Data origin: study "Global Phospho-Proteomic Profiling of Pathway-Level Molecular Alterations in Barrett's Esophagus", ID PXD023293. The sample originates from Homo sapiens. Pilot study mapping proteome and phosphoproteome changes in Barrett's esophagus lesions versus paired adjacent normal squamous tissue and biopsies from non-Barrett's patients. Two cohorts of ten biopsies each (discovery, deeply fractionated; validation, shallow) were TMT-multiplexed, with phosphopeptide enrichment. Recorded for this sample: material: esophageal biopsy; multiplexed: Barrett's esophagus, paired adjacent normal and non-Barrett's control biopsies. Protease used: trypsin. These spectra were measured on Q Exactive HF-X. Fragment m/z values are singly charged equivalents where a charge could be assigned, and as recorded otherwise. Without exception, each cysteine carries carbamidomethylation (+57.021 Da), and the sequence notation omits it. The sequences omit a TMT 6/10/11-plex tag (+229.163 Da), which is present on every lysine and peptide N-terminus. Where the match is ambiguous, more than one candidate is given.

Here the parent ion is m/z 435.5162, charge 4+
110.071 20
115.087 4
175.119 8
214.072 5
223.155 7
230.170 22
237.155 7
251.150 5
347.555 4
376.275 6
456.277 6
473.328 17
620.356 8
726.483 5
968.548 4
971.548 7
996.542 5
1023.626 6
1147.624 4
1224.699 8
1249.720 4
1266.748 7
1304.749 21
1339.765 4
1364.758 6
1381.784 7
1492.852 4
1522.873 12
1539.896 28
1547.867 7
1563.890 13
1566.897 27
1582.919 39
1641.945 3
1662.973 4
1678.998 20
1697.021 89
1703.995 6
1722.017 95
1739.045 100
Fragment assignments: 376.275: y1 +K, 473.328: y2 +P, 726.483: y4 +PR, 347.555: y7^3 +TGR, 237.155: b2^2 +SR, 1023.626: y7-17, 456.277: b2-17, 996.542: b7-17, 1739.045: prec, 230.170: cleaved tag
Sequence: SRPETGRPRPK, probability 90%
Formula: C69[13C]8H133N23[15N]2O20; Mass error: -0.6 ppm; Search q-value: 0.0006; Order taken from the database: S1-R2, P3-E4, T5-R7, P8-R9